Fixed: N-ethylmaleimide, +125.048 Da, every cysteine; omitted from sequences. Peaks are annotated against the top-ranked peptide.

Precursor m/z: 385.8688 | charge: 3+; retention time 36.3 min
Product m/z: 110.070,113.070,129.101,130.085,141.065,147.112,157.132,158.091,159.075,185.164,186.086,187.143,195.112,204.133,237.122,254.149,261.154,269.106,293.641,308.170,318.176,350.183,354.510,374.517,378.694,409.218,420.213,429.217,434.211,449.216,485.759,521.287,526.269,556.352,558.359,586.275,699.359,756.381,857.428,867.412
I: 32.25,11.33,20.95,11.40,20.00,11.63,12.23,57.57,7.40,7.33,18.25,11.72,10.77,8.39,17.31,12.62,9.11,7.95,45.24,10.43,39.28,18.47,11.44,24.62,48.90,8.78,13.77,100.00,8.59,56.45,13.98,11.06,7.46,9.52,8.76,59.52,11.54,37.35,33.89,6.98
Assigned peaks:
- y1 +K, 147.11
- y2 +G, 204.13
- y3 +G, 261.15
- y4 +G, 318.18
- y5 +M, 449.22
- y6 +H, 586.28
- y6^2, 293.64
- y7 +L, 699.36
- y7^2, 350.18
- y8 +G, 756.38
- y8^2, 378.69
- y9 +T, 857.43
- y9^2, 429.22
- y10^2 +L, 485.76
- b2 +NA, 186.09
- y1-H2O, 129.10
- y1-NH3, 130.09
- y9-H2O^2, 420.21
- a2, 158.09
- internal-TG-H2O, 141.07
- internal-TG, 159.08
- internal-HM, 269.11
- internal-GLH, 308.17
- internal-TGLH, 409.22
- immonium H, 110.07
Candidate: NALTGLHMGGGK
Certainty: firm
Chemical formula: C48H82N16O15S
Cleavages seen: 10 of 11
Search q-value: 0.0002
Measured neutral mass: 1154.585 Da
Residues the ladder does not order: N1-A2

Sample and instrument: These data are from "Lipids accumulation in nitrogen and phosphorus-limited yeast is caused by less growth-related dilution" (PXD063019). Species in the dataset: Yarrowia lipolytica and Rhodotorula toruloides. The proteins had been digested by trypsin. The fragments were produced by HCD.